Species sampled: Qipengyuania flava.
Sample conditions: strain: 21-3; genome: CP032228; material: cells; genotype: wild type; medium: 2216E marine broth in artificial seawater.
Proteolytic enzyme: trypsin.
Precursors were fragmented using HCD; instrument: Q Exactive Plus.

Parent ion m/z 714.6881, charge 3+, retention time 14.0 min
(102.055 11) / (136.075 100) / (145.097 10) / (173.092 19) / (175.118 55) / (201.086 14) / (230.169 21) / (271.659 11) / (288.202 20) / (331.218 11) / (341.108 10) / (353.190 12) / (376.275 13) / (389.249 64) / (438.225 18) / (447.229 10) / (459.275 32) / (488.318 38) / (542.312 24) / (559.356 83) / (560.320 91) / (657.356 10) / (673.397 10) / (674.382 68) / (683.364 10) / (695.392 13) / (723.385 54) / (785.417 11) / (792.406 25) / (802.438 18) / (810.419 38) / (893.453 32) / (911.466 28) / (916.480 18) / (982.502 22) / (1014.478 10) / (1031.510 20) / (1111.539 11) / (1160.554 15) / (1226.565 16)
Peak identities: y1 +R (175.12) | y2 +I (288.20) | y3 +T (389.25) | y4 +V (488.32) | y5 +A (559.36) | y6 +N(deam) (674.38) | y7 +Q (802.44) | y8 +N (916.48) | y9 +D (1031.51) | y10 +E (1160.55) | b1 +(tmt)-T (331.22) | b2 +Q (459.28) | b3 +T (560.32) | b4 +Y (723.39) | b5 +S (810.42) | b6 +T (911.47) | b7 +A (982.50) | b8 +E (1111.54) | b9 +D (1226.57) | y6-NH3 (657.36) | y7-NH3 (785.42) | y9-NH3 (1014.48) | b3-H2O (542.31) | b5-H2O (792.41) | b6-H2O (893.45) | a4 (695.39) | internal-TA-CO (145.10) | internal-TA (173.09) | internal-AE (201.09) | Imm-E (102.06) | Imm-Y (136.08) | whole tag (230.17)
Possible identities:
1. (tmt)-TQTYSTAEDNQN(deam)AVTIR, probability 98%
Elemental formula: C86[13C]4H145N24[15N]O35 | Calculated monoisotopic mass: 2141.0439 Da | Precursor error: -0.7 ppm | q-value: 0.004 | Neutral mass: 2141.042 Da | Order not shown by the fragments: none